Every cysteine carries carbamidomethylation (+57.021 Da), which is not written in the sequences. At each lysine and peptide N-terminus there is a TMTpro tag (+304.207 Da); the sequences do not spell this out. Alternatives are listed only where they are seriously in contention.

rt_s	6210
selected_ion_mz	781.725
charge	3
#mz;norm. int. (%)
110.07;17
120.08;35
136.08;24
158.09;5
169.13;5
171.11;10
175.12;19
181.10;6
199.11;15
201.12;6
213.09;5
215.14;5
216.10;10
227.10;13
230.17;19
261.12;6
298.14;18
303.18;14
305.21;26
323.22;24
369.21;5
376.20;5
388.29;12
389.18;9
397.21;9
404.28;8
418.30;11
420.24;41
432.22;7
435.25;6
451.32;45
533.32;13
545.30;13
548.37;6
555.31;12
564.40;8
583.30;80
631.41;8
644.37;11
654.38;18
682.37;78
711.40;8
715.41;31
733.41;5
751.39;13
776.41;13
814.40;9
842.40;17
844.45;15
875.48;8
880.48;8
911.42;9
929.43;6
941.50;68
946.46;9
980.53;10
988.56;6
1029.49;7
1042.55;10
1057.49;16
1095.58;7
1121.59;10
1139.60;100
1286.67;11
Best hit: DYVCSQFPTPEAVLEGAR [confident]
Mods: only the fixed ones | Monoisotopic mass: 2342.1537 Da | Share of listed intensity explained: 73% | Backbone bonds with an ion: 16 of 17 | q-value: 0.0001 | Protein match: Transcription elongation factor SPT6 (Supt6h, Q62383)
Peak annotations:
imm. F	120.08
imm. Y	136.08
y1-NH3	158.09
AV internal	171.11
y1	175.12
PT-H2O internal	181.10
PT internal	199.11
SQ internal	216.10
PE internal	227.10
PEA internal	298.14
y3	303.18
whole tag	305.21
PEAV internal	397.21
b1	420.24
y4	432.22
y5	545.30
a2	555.31
b2	583.30
y6	644.37
a3	654.38
b3	682.37
y7	715.41
y14++	751.39
a4	814.40
b4	842.40
y8	844.45
b5-H2O	911.42
b5	929.43
y9	941.50
a6	1029.49
y10	1042.55
b6	1057.49
y11-H2O	1121.59
y11	1139.60
y12	1286.67

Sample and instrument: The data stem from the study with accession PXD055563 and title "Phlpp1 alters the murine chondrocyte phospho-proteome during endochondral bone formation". The specimen is from Mus musculus. Sample details: material: chondrocytes; extract: total protein (unenriched); fraction: 11. enzyme=trypsin. What were the spectra measured on? Orbitrap Fusion Lumos.